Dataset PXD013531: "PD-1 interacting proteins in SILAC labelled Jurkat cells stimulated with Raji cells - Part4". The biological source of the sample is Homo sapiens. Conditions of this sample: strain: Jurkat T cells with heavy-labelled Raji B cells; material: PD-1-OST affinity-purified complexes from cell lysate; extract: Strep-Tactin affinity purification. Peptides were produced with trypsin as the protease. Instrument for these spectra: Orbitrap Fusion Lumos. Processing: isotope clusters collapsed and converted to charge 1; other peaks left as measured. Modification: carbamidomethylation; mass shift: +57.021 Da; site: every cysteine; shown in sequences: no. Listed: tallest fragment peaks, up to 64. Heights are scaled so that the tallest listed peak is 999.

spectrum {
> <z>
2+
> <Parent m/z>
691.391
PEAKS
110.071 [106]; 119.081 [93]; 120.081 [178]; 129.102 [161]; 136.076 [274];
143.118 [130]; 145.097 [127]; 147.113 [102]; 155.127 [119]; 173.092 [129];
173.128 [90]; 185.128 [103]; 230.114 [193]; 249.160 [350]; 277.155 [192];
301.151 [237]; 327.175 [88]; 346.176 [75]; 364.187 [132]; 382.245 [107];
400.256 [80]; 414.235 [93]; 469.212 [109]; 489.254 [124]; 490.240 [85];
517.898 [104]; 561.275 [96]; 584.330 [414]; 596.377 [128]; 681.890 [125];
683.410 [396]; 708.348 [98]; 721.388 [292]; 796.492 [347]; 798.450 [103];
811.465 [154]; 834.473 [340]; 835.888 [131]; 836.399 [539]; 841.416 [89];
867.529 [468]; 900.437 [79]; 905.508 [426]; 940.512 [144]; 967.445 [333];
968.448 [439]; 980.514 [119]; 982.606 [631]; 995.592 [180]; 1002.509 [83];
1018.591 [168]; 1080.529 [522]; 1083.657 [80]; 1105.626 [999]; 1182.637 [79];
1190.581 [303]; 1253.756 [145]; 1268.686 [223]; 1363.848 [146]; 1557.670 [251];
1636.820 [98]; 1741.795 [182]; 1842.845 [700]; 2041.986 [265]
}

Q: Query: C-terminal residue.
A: Lysine [K].

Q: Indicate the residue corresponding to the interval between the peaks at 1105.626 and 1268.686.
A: It works out to 163.060, which fits tyrosine (Y) (residue mass 163.063).

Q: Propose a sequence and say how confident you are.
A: LYSLALHPNAFK[Label:13C(6)15N(2)]
Reliability: 0.99
Other candidates: -

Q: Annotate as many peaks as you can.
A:
1105.626	y10
905.508	y8
584.330	y5
249.160	a2
834.473	y7
721.388	y6
136.076	imm. Y
1268.686	y11
277.155	b2
120.081	imm. F
1018.591	y9
364.187	b3
155.127	y1
110.071	imm. H
798.450	b7
346.176	b3-H2O

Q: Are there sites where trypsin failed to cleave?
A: None.